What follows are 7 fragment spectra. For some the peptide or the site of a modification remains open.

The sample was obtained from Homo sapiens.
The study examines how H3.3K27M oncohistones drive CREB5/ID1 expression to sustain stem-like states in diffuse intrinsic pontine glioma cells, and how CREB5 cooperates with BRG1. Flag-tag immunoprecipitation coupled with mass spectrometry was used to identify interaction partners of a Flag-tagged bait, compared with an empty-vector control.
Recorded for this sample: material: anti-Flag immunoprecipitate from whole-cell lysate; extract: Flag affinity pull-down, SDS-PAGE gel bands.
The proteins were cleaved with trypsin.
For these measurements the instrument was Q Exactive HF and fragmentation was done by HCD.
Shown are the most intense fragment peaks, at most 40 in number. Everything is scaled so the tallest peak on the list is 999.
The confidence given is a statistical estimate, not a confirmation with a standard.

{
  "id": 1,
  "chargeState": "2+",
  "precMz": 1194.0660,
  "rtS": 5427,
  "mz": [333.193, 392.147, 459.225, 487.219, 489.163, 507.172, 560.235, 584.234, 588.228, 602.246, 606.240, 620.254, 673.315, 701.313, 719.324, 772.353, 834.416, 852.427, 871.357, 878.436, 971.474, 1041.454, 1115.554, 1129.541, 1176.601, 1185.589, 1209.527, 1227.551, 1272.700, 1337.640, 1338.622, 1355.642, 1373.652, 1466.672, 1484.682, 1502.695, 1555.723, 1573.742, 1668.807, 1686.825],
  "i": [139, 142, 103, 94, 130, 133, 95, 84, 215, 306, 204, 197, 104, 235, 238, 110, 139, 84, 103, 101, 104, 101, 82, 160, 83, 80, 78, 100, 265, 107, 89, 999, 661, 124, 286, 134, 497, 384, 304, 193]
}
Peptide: unidentified
Precursor neutral mass: 2386.117 Da

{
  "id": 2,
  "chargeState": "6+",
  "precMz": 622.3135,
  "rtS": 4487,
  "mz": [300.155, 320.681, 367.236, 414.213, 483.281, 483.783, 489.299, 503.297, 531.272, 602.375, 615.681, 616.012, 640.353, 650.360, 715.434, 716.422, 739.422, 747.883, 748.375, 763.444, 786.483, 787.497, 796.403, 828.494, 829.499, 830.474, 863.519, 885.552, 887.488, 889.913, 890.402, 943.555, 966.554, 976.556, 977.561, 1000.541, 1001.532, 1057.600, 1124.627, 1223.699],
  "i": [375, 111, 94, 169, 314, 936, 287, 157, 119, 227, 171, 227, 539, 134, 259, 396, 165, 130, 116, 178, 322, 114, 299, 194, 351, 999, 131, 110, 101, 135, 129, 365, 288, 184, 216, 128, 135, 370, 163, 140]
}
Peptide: WTVHYTAPWHQQENVFLPTTRPPC[+71.0371]VEDLHR, 0.30
Precursor neutral mass: 3727.837 Da
Explained peaks:
y13+++: 531.272
y12++: 747.883
y13++: 796.403
b14++: 889.913

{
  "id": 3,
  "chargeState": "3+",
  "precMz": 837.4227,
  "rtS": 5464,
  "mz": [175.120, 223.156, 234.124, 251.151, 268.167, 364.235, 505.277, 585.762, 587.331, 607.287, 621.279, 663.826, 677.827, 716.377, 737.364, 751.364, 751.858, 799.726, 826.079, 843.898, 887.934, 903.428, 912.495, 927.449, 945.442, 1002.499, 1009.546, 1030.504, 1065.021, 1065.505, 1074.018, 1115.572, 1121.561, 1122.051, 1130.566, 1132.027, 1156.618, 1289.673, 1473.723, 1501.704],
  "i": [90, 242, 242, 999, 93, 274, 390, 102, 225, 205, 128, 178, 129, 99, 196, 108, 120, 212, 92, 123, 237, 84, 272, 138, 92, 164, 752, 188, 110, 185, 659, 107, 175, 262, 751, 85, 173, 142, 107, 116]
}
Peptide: LHLSGIDANPNALFPPVEFPAPR + a calcium ion in place of two protons (+37.947 Da) (site open), 0.90
Precursor neutral mass: 2509.246 Da
Explained peaks:
y1: 175.120
a2: 223.156
b2: 251.151
b3: 364.235
y9++: 505.277
b11++: 585.762
y5: 587.331
b12++: 621.279
b13++: 677.827
y6: 716.377
b14++: 751.364
y22+++: 799.726
y8: 912.495
y17++: 945.442
y9: 1009.546
y19++: 1030.504
y20-H2O++: 1065.021
y20-NH3++: 1065.505
y20++: 1074.018
y21-H2O++: 1121.561
y21-NH3++: 1122.051
y21++: 1130.566
y10: 1156.618
a14: 1473.723
b14: 1501.704

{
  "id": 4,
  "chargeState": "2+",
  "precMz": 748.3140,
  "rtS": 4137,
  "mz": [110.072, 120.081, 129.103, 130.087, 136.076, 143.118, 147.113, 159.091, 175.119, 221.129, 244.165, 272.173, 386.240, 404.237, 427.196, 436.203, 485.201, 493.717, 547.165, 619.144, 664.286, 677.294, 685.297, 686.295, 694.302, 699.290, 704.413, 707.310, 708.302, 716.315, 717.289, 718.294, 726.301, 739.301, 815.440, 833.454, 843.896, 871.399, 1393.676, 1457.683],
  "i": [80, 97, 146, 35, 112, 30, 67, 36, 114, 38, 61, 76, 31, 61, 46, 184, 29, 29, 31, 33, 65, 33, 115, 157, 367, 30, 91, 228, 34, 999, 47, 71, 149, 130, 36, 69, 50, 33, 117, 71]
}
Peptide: TFNM[+15.9949]DEYVGLPR and a calcium ion in place of two protons (+37.947 Da), position not fixed by the fragments, 0.40
Precursor neutral mass: 1494.613 Da
Explained peaks:
immonium F: 120.081
immonium Y: 136.076
y1: 175.119
a2: 221.129
y2: 272.173
y7-H2O++: 427.196
y7++: 436.203
y8-NH3++: 485.201
y8++: 493.717
y6: 704.413
parent-CH4SO++: 716.315
y7: 871.399

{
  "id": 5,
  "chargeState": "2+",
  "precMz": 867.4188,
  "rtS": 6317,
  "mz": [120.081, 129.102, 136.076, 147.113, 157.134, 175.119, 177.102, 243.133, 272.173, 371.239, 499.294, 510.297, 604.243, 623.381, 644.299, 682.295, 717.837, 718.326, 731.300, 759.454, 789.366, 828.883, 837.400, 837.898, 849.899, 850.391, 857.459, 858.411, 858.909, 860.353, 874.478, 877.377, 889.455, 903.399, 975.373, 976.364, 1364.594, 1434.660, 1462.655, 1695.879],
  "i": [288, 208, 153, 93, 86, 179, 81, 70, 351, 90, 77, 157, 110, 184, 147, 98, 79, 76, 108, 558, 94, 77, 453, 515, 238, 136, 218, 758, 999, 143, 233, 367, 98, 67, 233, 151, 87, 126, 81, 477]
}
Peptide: GFLEFVEDFIQVPR and a calcium ion in place of two protons (+37.947 Da), position not fixed by the fragments, 0.90
Precursor neutral mass: 1732.823 Da
Explained peaks:
immonium F: 120.081
y1: 175.119
a2: 177.102
y2: 272.173
y3: 371.239
y4: 499.294
b6: 731.300
y6: 759.454
y7-NH3: 857.459
parent-H2O++: 858.411
parent-NH3++: 858.909
b7: 860.353
y7: 874.478
b8: 975.373
a12: 1434.660
b12: 1462.655

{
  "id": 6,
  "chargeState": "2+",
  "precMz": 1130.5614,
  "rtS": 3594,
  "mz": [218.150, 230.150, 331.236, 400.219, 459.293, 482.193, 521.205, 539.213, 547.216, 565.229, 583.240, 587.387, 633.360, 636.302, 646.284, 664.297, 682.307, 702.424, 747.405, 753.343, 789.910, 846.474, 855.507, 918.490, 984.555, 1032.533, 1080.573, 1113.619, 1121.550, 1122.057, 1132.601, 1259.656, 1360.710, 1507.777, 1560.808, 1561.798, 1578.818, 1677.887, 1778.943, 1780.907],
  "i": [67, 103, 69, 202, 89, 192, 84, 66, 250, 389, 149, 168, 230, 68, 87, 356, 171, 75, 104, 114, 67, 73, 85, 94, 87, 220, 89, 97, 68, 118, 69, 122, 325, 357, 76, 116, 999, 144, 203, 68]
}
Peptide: KTC[+47.9847]TTVAFTQVNSEDKGALAK, 0.85
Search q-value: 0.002
Precursor neutral mass: 2259.108 Da
Explained peaks:
y2: 218.150
b2: 230.150
y3: 331.236
y5: 459.293
b4: 482.193
b5-H2O: 565.229
b5: 583.240
y6: 587.387
b6-H2O: 664.297
b6: 682.307
b7: 753.343
y15++: 789.910
y9: 918.490
y10: 1032.533
parent-H2O++: 1121.550
parent-NH3++: 1122.057
y12: 1259.656
y13: 1360.710
y14: 1507.777
y15-H2O: 1560.808
y15-NH3: 1561.798
y15: 1578.818
y16: 1677.887
y17: 1778.943

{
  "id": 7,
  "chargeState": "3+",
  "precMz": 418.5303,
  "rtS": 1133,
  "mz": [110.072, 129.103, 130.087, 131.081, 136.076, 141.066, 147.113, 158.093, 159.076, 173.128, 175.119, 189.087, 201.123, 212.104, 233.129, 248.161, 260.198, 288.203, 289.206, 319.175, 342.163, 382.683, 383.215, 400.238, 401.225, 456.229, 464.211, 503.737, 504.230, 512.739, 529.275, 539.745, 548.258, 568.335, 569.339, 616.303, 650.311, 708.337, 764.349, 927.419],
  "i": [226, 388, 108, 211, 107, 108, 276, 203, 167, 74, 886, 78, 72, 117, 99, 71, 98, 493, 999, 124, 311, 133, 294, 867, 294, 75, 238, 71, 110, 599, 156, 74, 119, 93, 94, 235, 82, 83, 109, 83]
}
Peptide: ASAPYNH[+57.0215]HGSR, 0.70
Precursor neutral mass: 1252.569 Da
Explained peaks:
immonium H: 110.072
a2: 131.081
immonium Y: 136.076
b2-H2O: 141.066
y1-NH3: 158.093
b2: 159.076
y1: 175.119
b3-H2O: 212.104
y3: 319.175
y8+++: 342.163
y6++: 382.683
y4: 456.229
y7++: 464.211
y8-H2O++: 503.737
y8-NH3++: 504.230
y8++: 512.739
y9-NH3++: 539.745
y9++: 548.258
y5: 650.311
y6: 764.349
y7: 927.419